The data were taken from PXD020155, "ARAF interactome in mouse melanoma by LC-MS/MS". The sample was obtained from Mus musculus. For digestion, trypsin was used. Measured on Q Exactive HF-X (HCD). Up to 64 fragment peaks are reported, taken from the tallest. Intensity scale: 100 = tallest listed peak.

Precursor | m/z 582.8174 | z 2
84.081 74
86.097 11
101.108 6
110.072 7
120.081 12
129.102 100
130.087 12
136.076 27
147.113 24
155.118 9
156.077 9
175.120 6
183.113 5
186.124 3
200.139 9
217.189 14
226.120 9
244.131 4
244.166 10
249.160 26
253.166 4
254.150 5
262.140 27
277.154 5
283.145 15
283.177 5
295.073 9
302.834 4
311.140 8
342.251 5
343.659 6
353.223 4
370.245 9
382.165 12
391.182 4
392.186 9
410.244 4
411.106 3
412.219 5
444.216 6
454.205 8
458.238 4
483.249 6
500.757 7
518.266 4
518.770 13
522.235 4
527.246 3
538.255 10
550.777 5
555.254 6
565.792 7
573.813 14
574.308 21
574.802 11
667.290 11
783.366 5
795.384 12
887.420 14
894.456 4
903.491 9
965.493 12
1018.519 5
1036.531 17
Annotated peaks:
147.113: y1+
262.140: y2+
391.182: y3+
538.255: y4+
667.290: y5+
795.384: y6+
894.456: y7+
965.493: y8+
483.249: y8++
1036.531: y9+
518.770: y9++
200.139: b2+
370.245: b4+
903.491: b8+
1018.519: b9+
129.102: y1-H2O+
130.087: y1-NH3+
244.131: y2-H2O+
183.113: b2-NH3+
253.166: b3-H2O+
254.150: b3-NH3+
500.757: b9-H2O++
101.108: a1+
342.251: a4+
573.813: parent-H2O++
574.308: parent-NH3++
84.081: Imm-K-NH3
120.081: Imm-F
Possible sequences:
1. KAAVKEFEDK - 99%
PTMs: none
Precursor error: +1.4 ppm
From protein: Sin3 histone deacetylase corepressor complex component SDS3 (Suds3, Q8BR65)
Precursor neutral mass: 1163.620 Da